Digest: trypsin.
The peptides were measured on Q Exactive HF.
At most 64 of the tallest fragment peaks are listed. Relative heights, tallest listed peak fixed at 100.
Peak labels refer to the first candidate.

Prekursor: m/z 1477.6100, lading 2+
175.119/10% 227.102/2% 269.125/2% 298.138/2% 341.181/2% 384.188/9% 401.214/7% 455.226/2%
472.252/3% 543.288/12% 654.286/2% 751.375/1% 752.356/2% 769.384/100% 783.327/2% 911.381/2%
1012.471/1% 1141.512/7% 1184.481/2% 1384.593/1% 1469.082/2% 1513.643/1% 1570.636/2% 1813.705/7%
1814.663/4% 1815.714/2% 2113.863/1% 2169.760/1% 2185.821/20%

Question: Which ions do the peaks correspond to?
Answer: 175.12 [y1] | 227.10 [int PE] | 298.14 [int PEA] | 384.19 [y3-NH3] | 401.21 [y3] | 455.23 [y4-NH3] | 472.25 [y4] | 543.29 [y5] | 654.29 [b5] | 751.38 [y7-H2O] | 752.36 [y7-NH3] | 769.38 [y7] | 783.33 [b6] | 911.38 [b7] | 1012.47 [y9] | 1141.51 [y10] | 1184.48 [b10] | 1384.59 [y12] | 1513.64 [y13] | 1570.64 [b13] | 1813.71 [b15] | 2185.82 [b18]

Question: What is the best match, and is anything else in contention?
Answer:
#1 [Gln->pyro-Glu]-QEQEREQGSEQEEQDEQDPEAAPER | 99%

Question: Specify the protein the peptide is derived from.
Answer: Uncharacterized protein (CNMCM8927_000433, A0AAN5YUL4, Aspergillus lentulus), residues 237 to 261; number of other genes with the same peptide: 1.